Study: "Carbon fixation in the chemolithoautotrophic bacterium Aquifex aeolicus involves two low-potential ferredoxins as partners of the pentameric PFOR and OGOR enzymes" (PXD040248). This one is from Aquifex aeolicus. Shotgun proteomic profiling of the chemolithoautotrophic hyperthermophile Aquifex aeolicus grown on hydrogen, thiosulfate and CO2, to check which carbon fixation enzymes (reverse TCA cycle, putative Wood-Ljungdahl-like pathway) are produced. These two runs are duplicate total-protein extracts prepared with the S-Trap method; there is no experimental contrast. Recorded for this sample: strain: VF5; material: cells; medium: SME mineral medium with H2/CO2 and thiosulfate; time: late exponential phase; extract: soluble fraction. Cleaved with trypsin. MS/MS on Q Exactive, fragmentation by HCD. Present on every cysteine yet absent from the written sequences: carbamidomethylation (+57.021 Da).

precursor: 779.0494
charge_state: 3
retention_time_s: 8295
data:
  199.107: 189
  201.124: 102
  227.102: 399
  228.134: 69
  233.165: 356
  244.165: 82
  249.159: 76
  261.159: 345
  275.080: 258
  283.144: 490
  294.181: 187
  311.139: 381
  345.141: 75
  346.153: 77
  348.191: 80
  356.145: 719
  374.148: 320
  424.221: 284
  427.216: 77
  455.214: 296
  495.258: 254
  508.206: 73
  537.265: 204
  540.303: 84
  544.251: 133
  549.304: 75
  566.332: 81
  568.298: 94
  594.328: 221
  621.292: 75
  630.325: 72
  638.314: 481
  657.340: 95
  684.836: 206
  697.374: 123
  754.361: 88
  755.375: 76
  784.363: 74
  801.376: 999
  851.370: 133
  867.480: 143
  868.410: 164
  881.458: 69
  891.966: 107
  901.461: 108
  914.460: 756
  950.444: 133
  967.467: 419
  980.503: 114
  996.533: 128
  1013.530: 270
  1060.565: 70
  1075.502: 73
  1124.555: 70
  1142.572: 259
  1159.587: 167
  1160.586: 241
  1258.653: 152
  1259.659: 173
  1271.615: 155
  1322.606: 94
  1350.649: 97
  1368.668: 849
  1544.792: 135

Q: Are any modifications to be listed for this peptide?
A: None.

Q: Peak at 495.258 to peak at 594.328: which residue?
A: The gap is 99.070, which matches valine (V), residue mass 99.068.

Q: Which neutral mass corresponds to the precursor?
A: Neutral mass = 3 × (m/z − 1.00728) = 2334.126 Da.

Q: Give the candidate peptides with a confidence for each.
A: FYLAVCNVPEEVLYTNEFK - 99%

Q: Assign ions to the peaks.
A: 199.107: internal PE-28, 227.102: internal PE, 275.080: internal CN, 283.144: a2, 294.181: y2, 311.139: b2, 345.141: internal TNE, 348.191: internal YLA, 356.145: internal PEE, 374.148: internal VCN, 424.221: b3, 455.214: internal VPEE, 495.258: b4, 508.206: internal YTNE, 537.265: y4, 566.332: a5, 568.298: internal PEEVL, 594.328: b5, 621.292: y5-17, 638.314: y5, 684.836: y11^2, 754.361: b6, 801.376: y6, 851.370: b7-17, 914.460: y7, 950.444: b8-17, 967.467: b8, 1013.530: y8, 1124.555: y9-18, 1142.572: y9, 1271.615: y10, 1322.606: b11, 1350.649: y11-18, 1368.668: y11

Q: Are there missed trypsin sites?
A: Zero.

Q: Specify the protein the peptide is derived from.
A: Glycosidase (aq_1142, O67215), residues 203 to 221.

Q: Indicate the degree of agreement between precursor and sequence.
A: The m/z calculates to 779.0487, so the error is +0.9 ppm.

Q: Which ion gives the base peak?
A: You are looking at y6 at m/z 801.376, which corresponds to the last 6 residues (YTNEFK), charge 1+.